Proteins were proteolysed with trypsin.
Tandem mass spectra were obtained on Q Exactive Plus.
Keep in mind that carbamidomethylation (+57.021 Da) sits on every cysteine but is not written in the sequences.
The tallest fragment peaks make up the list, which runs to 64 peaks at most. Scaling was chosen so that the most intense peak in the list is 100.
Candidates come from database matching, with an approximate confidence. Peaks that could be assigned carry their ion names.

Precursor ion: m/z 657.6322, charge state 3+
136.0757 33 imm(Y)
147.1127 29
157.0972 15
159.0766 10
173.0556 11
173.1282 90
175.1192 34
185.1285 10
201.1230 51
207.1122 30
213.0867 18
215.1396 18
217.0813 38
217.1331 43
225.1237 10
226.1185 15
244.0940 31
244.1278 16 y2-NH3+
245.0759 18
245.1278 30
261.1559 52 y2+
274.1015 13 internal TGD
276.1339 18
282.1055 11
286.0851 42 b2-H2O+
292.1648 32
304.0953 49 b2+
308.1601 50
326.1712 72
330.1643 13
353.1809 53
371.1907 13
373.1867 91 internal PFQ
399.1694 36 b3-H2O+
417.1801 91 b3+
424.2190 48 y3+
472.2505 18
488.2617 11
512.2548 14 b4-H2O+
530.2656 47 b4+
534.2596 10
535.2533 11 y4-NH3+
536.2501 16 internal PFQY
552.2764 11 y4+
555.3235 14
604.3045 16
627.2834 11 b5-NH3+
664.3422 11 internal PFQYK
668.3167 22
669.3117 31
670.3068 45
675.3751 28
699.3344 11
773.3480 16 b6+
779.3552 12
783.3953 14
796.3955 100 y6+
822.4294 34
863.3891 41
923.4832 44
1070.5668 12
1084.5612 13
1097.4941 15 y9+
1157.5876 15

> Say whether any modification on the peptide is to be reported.
Yes, acetylation on the N-terminus.

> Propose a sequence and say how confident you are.
(+42.01)-TCLLNETGDEPFQYKN
ID confidence: fairly confident

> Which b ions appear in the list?
b2, b3, b4 and b6.

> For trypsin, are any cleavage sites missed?
1 in total, after K15.

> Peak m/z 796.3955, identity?
It is y6+ at m/z 796.3955: the last 6 residues (PFQYKN), charge 1+.